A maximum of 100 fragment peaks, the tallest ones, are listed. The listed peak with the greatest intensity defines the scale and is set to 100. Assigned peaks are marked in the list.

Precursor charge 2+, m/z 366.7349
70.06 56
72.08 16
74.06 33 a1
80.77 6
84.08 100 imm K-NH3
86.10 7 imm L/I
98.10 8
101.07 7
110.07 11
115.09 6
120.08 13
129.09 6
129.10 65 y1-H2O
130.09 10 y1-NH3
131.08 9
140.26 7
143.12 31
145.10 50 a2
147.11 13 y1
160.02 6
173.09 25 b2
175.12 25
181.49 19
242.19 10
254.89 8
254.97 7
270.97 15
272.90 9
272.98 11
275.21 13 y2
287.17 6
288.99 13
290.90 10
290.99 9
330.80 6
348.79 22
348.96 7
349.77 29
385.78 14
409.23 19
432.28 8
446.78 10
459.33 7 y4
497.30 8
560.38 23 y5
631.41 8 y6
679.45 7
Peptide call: TATALKK - secure, 98%
Mods: none
Formula: C32H61N9O10
Bond coverage: 5 of 6
Residues whose order the peaks leave open: A4-L5

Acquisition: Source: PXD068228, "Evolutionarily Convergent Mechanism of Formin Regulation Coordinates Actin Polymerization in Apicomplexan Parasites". Origin (species): Toxoplasma gondii ME49. The proteins had been digested by trypsin. The instrument was Orbitrap Eclipse.